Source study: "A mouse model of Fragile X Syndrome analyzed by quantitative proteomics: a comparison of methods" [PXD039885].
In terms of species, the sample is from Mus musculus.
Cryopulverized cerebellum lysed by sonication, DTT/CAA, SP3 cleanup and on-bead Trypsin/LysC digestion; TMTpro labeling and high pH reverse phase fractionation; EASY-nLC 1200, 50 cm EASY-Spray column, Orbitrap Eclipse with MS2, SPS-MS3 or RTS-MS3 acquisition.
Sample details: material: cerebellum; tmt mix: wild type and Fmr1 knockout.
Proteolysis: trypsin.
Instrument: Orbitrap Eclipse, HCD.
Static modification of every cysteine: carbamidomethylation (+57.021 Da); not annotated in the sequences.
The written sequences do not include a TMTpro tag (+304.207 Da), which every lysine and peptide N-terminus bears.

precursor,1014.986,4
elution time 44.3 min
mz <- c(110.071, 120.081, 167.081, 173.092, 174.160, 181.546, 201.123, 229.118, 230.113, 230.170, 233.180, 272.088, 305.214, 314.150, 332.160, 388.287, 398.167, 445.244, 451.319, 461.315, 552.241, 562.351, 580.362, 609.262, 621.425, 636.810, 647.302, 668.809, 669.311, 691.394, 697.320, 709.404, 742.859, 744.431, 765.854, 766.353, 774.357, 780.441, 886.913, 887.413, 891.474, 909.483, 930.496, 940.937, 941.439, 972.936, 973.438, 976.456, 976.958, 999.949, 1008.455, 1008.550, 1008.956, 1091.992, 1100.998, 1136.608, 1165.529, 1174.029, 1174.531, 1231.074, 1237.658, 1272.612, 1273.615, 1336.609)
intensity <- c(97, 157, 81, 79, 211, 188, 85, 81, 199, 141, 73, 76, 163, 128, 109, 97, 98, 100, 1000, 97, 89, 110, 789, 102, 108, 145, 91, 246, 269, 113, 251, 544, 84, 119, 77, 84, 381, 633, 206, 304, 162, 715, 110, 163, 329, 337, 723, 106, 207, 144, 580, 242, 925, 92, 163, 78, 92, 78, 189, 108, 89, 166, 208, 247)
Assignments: 451.319 y1; 580.362 y2; 709.404 y3; 780.441 y4; 909.483 y5; 1008.550 y6; 1136.608 y7; 1237.658 y8; 461.315 b1; 744.431 b4; 930.496 b6; 1336.609 b10; 668.809 b10^2; 697.320 b11^2; 774.357 b13^2; 886.913 b15^2; 972.936 b17^2; 1008.455 b18^2; 1174.029 b21^2; 562.351 y2-H2O; 691.394 y3-H2O; 891.474 y5-H2O; 1272.612 b10-CH4SO; 999.949 b18-NH3^2; 1091.992 b20-NH3^2; 173.092 int. AT; 201.123 int. LS; 229.118 int. VE; 230.113 int. TQ; 314.150 int. PSF-H2O; 332.160 int. PSF; 398.167 int. PQGD; 445.244 int. PSFL; 552.241 int. PGPQGD; 647.302 int. PSFLSD; 120.081 F immonium; 305.214 intact tag; 669.311 b10^2 13C; 887.413 b15^2 13C; 973.438 b17^2 13C; 1008.956 b18^2 13C; 1174.531 b21^2 13C; 1273.615 b10-CH4SO 13C
Putative peptide: RGPEGEGSM[Oxidation]DGPGPQGDAPSFLSDSATQVEAEEK 99%
PTMs: oxidation on M9
Share of listed intensity explained: 81%
Bonds covered: 18 of 33
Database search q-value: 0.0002
Source protein: Ubiquitin carboxyl-terminal hydrolase 19 (Usp19, Q3UJD6)
Position in protein: 213-246
Species: Mus musculus